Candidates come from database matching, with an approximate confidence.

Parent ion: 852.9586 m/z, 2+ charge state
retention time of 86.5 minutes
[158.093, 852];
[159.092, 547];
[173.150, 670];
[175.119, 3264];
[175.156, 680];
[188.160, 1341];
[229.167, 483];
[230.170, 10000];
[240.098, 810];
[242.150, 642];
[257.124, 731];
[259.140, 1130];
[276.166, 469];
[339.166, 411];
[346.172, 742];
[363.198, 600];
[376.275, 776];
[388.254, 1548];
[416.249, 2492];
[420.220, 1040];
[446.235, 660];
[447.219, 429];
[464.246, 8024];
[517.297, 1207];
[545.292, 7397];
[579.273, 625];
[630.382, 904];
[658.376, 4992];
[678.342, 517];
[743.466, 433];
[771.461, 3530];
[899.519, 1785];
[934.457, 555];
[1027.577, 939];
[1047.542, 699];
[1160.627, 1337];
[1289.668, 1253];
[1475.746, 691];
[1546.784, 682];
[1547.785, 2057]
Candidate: (+229.16)-WELLQQVDTSTR (prob. 99%)
Molecular formula: C72[13C]4H122N19[15N]O24
Error: -1.1 ppm
Intensity explained: 86%
Bonds covered: 11 of 11
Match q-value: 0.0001
Organism: Homo sapiens
Precursor neutral mass: 1703.903 Da
Assigned peaks:
m/z 230.170: whole tag
m/z 464.246: y4
m/z 545.292: b2
m/z 658.376: b3
m/z 771.461: b4
m/z 175.119: y1
m/z 416.249: b1
m/z 899.519: b5
m/z 388.254: a1
m/z 1160.627: y10
m/z 1289.668: y11
m/z 517.297: a2
m/z 259.140: y2-NH3
m/z 1027.577: b6
m/z 630.382: a3
m/z 158.093: y1-NH3
m/z 346.172: y3-NH3
m/z 257.124: int. QQ
m/z 1047.542: y9
m/z 446.235: y4-H2O
m/z 242.150: int. LQ
m/z 579.273: y5
m/z 363.198: y3
m/z 934.457: y8
m/z 159.092: Imm-W
m/z 678.342: y6
m/z 276.166: y2
m/z 743.466: a4
m/z 447.219: y4-NH3

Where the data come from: Organism(s): Mus musculus. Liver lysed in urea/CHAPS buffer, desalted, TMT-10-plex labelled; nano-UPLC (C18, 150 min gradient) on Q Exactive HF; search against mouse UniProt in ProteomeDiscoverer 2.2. Conditions of this sample: material: liver. Protease: trypsin. Data were collected on Q Exactive HF.